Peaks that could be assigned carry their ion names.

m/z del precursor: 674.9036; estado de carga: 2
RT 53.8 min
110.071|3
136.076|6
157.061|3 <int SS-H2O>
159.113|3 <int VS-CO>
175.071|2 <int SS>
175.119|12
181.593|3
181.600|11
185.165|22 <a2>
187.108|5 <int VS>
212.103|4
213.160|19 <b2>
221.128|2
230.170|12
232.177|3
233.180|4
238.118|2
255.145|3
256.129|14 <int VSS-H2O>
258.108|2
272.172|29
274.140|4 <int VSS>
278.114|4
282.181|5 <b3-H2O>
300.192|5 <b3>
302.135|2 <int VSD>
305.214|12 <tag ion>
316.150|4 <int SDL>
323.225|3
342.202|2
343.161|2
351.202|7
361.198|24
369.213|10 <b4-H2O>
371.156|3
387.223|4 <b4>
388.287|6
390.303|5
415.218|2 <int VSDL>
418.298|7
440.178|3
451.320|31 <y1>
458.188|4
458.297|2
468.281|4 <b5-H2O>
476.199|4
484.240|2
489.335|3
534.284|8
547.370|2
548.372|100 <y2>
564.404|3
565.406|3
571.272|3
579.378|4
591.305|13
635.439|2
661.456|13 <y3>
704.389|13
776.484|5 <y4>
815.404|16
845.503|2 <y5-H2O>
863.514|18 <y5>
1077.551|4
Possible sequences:
  LVSSVSDLPK[TMTpro] (confident)
Molecular formula: C54[13C]7H106N12[15N]2O19 | Calculated monoisotopic mass: 1347.7934 Da | Precursor error: -0.6 ppm | Species: Mus musculus | Observed mass: 1347.793 Da

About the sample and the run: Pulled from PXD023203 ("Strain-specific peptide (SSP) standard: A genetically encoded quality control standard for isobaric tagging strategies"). In terms of species, the sample is from Mus musculus. Recorded for this sample: material: liver; mixed channels: liver from 8 mouse strains (129S1/SvImJ, A/J, C57BL/6J, CAST/EiJ, NOD/ShiLtJ, NZO/HlLtJ, PWK/PhJ, WSB/EiJ). Digestion enzyme: trypsin. The peptide ions were fragmented by HCD; the mass spectrometer was Orbitrap Eclipse.